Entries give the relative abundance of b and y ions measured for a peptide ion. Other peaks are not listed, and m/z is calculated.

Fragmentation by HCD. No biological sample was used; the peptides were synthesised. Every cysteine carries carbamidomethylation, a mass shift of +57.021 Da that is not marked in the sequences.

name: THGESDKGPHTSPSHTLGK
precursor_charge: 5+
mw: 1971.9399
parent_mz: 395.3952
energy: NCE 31
ms2:
  - [147.113, 250, "y1"]
  - [204.134, 709, "y2"]
  - [239.114, 999, "b2"]
  - [278.166, 110, "y5++"]
  - [296.135, 170, "b3"]
  - [317.218, 310, "y3"]
  - [321.682, 40, "y6++"]
  - [349.493, 60, "b10+++"]
  - [355.521, 40, "y10+++"]
  - [370.208, 350, "y7++"]
  - [383.176, 60, "b11+++"]
  - [406.879, 50, "y12+++"]
  - [412.186, 60, "b12+++"]
  - [413.725, 110, "y8++"]
  - [418.266, 330, "y4"]
  - [425.178, 190, "b4"]
  - [455.207, 60, "b9++"]
  - [473.548, 50, "b14+++"]
  - [487.920, 30, "y14+++"]
  - [512.210, 50, "b5"]
  - [516.930, 40, "y15+++"]
  - [532.778, 60, "y10++"]
  - [555.325, 110, "y5"]
  - [574.260, 40, "b11++"]
  - [617.776, 70, "b12++"]
  - [627.237, 120, "b6"]
  - [642.357, 190, "y6"]
  - [739.410, 140, "y7"]
  - [826.442, 40, "y8"]
  - [927.489, 30, "y9"]

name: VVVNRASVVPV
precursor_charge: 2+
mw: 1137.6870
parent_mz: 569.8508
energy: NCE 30
ms2:
  - [199.144, 30, "b2"]
  - [215.139, 999, "y2"]
  - [314.207, 40, "y3"]
  - [363.716, 20, "b7++"]
  - [413.251, 20, "b8++"]
  - [726.426, 50, "b7"]
  - [825.494, 180, "b8"]
  - [924.562, 699, "b9"]
  - [940.557, 50, "y9"]

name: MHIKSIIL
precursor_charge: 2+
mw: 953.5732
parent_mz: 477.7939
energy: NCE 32
ms2:
  - [132.102, 400, "y1"]
  - [245.186, 220, "y2"]
  - [269.107, 999, "b2"]
  - [355.705, 120, "b6++"]
  - [382.191, 549, "b3"]
  - [412.274, 100, "y7++"]
  - [510.286, 80, "b4"]
  - [573.397, 80, "y5"]
  - [597.318, 200, "b5"]
  - [686.481, 120, "y6"]
  - [710.402, 260, "b6"]
  - [823.486, 80, "b7"]

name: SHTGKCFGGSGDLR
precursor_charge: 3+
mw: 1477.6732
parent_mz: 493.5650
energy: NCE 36
ms2:
  - [175.119, 260, "y1"]
  - [225.098, 989, "b2"]
  - [288.203, 679, "y2"]
  - [326.146, 120, "b3"]
  - [383.167, 20, "b4"]
  - [403.230, 20, "y3"]
  - [460.251, 190, "y4"]
  - [511.262, 30, "b5"]
  - [547.283, 160, "y5"]
  - [548.764, 20, "y10++"]
  - [577.275, 30, "y11++"]
  - [604.305, 450, "y6"]
  - [627.798, 50, "y12++"]
  - [661.326, 999, "y7"]
  - [808.395, 480, "y8"]
  - [968.425, 370, "y9"]

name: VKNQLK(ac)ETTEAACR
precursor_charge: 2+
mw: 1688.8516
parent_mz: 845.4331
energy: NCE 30
ms2:
  - [175.119, 140, "y1"]
  - [228.171, 330, "b2"]
  - [335.150, 130, "y2"]
  - [342.214, 230, "b3"]
  - [406.187, 140, "y3"]
  - [470.272, 90, "b4"]
  - [477.224, 300, "y4"]
  - [583.356, 130, "b5"]
  - [606.266, 150, "y5"]
  - [707.314, 270, "y6"]
  - [731.851, 80, "y12++"]
  - [753.462, 150, "b6"]
  - [795.899, 390, "y13++"]
  - [808.362, 460, "y7"]
  - [882.504, 70, "b7"]
  - [937.404, 819, "y8"]
  - [1107.510, 999, "y9"]
  - [1213.642, 30, "b10"]
  - [1220.594, 519, "y10"]
  - [1284.679, 20, "b11"]
  - [1348.653, 250, "y11"]
  - [1462.695, 360, "y12"]

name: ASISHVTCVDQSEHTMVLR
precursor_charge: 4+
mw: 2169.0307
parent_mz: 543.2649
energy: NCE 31
ms2:
  - [159.076, 450, "b2"]
  - [175.119, 250, "y1"]
  - [288.203, 170, "y2"]
  - [348.687, 20, "b7++"]
  - [378.713, 270, "y6++"]
  - [387.271, 140, "y3"]
  - [428.703, 50, "b8++"]
  - [438.887, 20, "y11+++"]
  - [443.234, 50, "y7++"]
  - [486.750, 280, "y8++"]
  - [492.231, 70, "y12+++"]
  - [496.251, 60, "b5"]
  - [518.312, 250, "y4"]
  - [550.779, 320, "y9++"]
  - [595.320, 100, "b6"]
  - [599.780, 120, "b11++"]
  - [604.622, 739, "y15+++"]
  - [608.293, 949, "y10++"]
  - [619.360, 579, "y5"]
  - [628.286, 100, "b17+++"]
  - [633.633, 999, "y16+++"]
  - [657.827, 400, "y11++"]
  - [665.980, 90, "b18+++"]
  - [671.328, 589, "y17+++"]
  - [696.367, 110, "b7"]
  - [700.338, 949, "y18+++"]
  - [737.842, 350, "y12++"]
  - [756.419, 390, "y6"]
  - [788.366, 989, "y13++"]
  - [837.901, 519, "y14++"]
  - [856.398, 130, "b8"]
  - [885.461, 160, "y7"]
  - [906.430, 100, "y15++"]
  - [949.946, 100, "y16++"]
  - [955.467, 30, "b9"]
  - [972.493, 260, "y8"]
  - [1100.552, 70, "y9"]
  - [1198.552, 10, "b11"]
  - [1215.579, 160, "y10"]
  - [1314.647, 50, "y11"]
  - [1474.678, 10, "y12"]
  - [1575.725, 10, "y13"]

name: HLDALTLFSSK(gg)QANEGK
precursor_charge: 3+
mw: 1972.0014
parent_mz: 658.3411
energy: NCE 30
ms2:
  - [147.113, 170, "y1"]
  - [204.134, 490, "y2"]
  - [251.150, 420, "b2"]
  - [326.177, 140, "b6++"]
  - [333.177, 160, "y3"]
  - [366.177, 140, "b3"]
  - [382.719, 80, "b7++"]
  - [437.214, 200, "b4"]
  - [444.730, 160, "y7++"]
  - [447.220, 280, "y4"]
  - [456.253, 50, "b8++"]
  - [488.246, 250, "y8++"]
  - [499.769, 70, "b9++"]
  - [518.257, 539, "y5"]
  - [531.762, 290, "y9++"]
  - [543.285, 80, "b10++"]
  - [550.298, 450, "b5"]
  - [605.297, 190, "y10++"]
  - [646.315, 619, "y6"]
  - [651.346, 839, "b6"]
  - [661.839, 50, "y11++"]
  - [664.354, 50, "b11++"]
  - [712.362, 40, "y12++"]
  - [728.383, 90, "b12++"]
  - [764.430, 999, "b7"]
  - [861.936, 100, "y15++"]
  - [885.444, 60, "b15++"]
  - [888.453, 270, "y7"]
  - [911.499, 340, "b8"]
  - [918.479, 50, "y16++"]
  - [975.485, 480, "y8"]
  - [998.531, 100, "b9"]
  - [1062.517, 769, "y9"]
  - [1085.563, 120, "b10"]
  - [1209.586, 340, "y10"]

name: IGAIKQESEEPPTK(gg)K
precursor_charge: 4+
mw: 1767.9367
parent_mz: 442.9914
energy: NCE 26
ms2:
  - [147.113, 30, "y1"]
  - [171.113, 160, "b2"]
  - [242.150, 110, "b3"]
  - [294.179, 60, "y4++"]
  - [342.706, 999, "y5++"]
  - [355.234, 40, "b4"]
  - [370.719, 20, "b7++"]
  - [389.251, 50, "y2"]
  - [414.235, 20, "b8++"]
  - [478.756, 110, "b9++"]
  - [490.298, 180, "y3"]
  - [515.264, 20, "y8++"]
  - [533.618, 30, "y13+++"]
  - [543.277, 220, "b10++"]
  - [587.351, 659, "y4"]
  - [591.804, 50, "b11++"]
  - [611.388, 10, "b6"]
  - [684.404, 609, "y5"]
  - [707.862, 50, "y11++"]
  - [740.430, 40, "b7"]
  - [764.404, 20, "y12++"]
  - [799.923, 30, "y13++"]
  - [813.446, 40, "y6"]
  - [827.462, 30, "b8"]
  - [942.489, 10, "y7"]
  - [956.505, 110, "b9"]
  - [1085.547, 40, "b10"]